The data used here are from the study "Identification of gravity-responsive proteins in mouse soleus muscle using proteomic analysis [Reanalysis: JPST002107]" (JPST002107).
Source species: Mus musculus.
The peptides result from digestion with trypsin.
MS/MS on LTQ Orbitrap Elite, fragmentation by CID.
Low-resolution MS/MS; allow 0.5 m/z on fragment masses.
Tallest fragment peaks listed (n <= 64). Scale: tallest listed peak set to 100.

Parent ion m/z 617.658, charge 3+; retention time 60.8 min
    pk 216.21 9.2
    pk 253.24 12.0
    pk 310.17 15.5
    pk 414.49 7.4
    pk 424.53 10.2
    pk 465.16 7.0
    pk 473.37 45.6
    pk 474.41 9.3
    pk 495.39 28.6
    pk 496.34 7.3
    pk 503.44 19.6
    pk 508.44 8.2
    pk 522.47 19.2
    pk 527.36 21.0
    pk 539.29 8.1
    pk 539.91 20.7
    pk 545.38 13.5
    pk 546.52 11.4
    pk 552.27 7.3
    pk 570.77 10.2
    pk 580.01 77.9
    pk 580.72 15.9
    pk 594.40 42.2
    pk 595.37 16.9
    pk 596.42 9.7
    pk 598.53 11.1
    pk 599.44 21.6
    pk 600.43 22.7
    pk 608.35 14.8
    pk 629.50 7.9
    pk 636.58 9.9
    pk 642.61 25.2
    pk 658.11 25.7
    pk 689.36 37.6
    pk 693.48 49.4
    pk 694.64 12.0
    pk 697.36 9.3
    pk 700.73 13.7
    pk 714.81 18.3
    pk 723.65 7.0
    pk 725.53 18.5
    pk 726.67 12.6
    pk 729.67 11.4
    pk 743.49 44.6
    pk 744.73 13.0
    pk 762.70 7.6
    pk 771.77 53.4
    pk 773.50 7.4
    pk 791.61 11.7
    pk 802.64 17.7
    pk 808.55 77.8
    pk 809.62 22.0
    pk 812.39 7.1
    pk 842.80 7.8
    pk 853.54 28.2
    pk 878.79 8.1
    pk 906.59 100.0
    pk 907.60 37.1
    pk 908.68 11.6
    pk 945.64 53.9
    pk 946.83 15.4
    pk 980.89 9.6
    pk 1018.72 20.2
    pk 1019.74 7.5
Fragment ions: y2 310.17, y5 594.40, y6 693.48, y7 808.55, y8 945.64, y8^2 473.37, b4 495.39, b6 743.49, b7 906.59, b8^2 522.47, b9^2 580.01, b10^2 629.50, b11^2 658.11, b12^2 714.81, b13^2 771.77, b6-18 725.53, b4 isotope 496.34, y5 isotope 595.37, y6 isotope 694.64, y7 isotope 809.62, b7 isotope 907.60, y8 isotope 946.83
Top hit: [Carbamidomethyl]-RPAIFTYHDVGLNYK
Confidence in the match: 60%